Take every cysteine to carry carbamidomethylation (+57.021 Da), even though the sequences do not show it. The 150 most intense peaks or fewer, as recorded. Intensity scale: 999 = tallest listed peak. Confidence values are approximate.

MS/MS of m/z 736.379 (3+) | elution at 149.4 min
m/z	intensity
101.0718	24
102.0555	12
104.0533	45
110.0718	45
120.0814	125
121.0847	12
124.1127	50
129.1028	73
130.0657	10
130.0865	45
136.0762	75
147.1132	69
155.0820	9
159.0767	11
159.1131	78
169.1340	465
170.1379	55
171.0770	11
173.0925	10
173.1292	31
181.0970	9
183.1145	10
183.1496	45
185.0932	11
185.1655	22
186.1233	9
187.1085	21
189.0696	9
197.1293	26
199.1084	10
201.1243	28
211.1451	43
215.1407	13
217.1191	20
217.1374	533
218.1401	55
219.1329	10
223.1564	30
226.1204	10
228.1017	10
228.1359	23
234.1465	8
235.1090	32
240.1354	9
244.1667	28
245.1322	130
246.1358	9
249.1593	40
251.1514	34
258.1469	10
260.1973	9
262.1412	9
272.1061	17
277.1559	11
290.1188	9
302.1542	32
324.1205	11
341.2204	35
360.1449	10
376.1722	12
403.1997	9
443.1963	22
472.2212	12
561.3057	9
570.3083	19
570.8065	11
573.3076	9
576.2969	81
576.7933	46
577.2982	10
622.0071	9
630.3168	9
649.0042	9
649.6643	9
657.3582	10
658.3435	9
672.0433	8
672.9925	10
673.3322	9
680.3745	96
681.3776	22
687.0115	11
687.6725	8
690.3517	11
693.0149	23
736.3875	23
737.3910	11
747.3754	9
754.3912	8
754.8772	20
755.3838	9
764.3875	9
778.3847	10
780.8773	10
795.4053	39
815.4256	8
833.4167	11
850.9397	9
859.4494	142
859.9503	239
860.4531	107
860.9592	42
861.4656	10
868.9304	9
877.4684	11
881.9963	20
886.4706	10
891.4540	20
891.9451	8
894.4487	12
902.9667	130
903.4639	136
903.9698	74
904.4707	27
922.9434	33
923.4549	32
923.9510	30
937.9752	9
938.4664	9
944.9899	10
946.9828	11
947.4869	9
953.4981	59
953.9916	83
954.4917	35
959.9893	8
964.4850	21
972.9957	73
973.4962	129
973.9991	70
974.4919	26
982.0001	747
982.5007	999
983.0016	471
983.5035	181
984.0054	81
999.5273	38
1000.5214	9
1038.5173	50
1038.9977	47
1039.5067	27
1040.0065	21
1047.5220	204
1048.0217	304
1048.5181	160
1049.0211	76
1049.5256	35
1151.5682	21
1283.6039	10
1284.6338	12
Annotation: 680.3745 (y6) | 795.4053 (y7 +D) | 576.2969 (y10++ +RAE) | 690.3517 (y12++ +ID) | 859.4494 (y15++ +PLQ) | 902.9667 (y16++ +S) | 953.4981 (y17++ +T) | 982.0001 (y18++ +G) | 1047.5220 (y19++ +M) | 245.1322 (b2 +IM) | 302.1542 (b3 +G) | 403.1997 (b4 +T) | 159.0767 (y2-H2O) | 850.9397 (y15-NH3++) | 894.4487 (y16-NH3++) | 972.9957 (y18-H2O++) | 973.4962 (y18-NH3++) | 472.2212 (b5-H2O) | 217.1374 (a2) | 173.1292 (SI-CO internal) | 183.1145 (SI-H2O internal) | 183.1496 (PL-CO internal) | 185.0932 (SP internal) | 189.0696 (MG internal) | 201.1243 (SI internal) | 211.1451 (PL internal) | 235.1090 (FS internal) | 272.1061 (MGT-H2O internal) | 290.1188 (MGT internal) | 101.0718 (imm Q) | 102.0555 (imm E) | 104.0533 (imm M) | 120.0814 (imm F) | 121.0847 (imm F 13C) | 218.1401 (a2 13C) | 246.1358 (b2 13C) | 576.7933 (y10++ 13C) | 577.2982 (y10++ 13C2) | 681.3776 (y6 13C) | 859.9503 (y15++ 13C) | 860.4531 (y15++ 13C2) | 860.9592 (y15++ 13C3) | 903.4639 (y16++ 13C) | 903.9698 (y16++ 13C2) | 904.4707 (y16++ 13C3) | 953.9916 (y17++ 13C) | 954.4917 (y17++ 13C2) | 973.9991 (y18-NH3++ 13C) | 982.5007 (y18++ 13C) | 983.0016 (y18++ 13C2) | 983.5035 (y18++ 13C3) | 1048.0217 (y19++ 13C) | 1048.5181 (y19++ 13C2) | 1049.0211 (y19++ 13C3)
Proposed sequence: IMGTSPLQIDRAEDRSIFSA
How sure: 90%
PTMs: none
Monoisotopic mass: 2206.1052 Da
Explained intensity: 72%
Bonds covered: 9 of 19
From protein: Carbamoyl-phosphate synthase [ammonia], mitochondrial (CPS1, P31327)
Species: Homo sapiens

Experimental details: Organism(s): Homo sapiens. Recorded for this sample: method: Q Exactive, LC-MS/MS. Precursors were fragmented using HCD.